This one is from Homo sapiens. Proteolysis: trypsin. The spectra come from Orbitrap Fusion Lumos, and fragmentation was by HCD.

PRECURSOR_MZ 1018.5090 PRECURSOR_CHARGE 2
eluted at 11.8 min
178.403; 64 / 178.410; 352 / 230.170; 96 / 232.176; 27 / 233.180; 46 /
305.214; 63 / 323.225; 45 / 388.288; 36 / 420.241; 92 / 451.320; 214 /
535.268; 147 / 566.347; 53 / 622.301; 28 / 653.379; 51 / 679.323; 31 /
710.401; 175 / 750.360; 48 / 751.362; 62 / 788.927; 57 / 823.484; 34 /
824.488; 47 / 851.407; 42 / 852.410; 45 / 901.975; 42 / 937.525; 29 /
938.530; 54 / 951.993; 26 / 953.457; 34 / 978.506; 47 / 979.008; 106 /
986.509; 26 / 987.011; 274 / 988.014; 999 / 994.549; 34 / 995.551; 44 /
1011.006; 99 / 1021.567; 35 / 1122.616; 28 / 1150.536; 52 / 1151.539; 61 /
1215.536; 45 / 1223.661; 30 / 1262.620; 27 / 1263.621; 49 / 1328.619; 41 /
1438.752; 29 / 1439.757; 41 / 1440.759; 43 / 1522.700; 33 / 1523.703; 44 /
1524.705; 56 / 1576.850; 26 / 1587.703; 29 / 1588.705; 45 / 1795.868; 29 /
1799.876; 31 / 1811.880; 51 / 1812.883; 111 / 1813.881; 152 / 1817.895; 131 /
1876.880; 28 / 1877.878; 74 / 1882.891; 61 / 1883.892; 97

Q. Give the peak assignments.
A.
305.214 tag ion
420.241 b(1)
451.320 y(1)
535.268 b(2)
566.347 y(2)
622.301 b(3)
653.379 y(3)
679.323 b(4)
710.401 y(4)
750.360 b(5)
823.484 y(5)
851.407 b(6)
852.410 b(6) iso1
937.525 y(6)
986.509 p-CH4SO 2+
1262.620 b(10)-CH4SO

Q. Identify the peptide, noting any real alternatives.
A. [+304.2071]-DDSGATTM[+15.9949]NIGSDK[+304.2071]
Match confidence: 0.99

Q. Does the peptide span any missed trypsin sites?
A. No missed cleavages.

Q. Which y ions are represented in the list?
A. y1, y2, y3, y4, y5 and y6.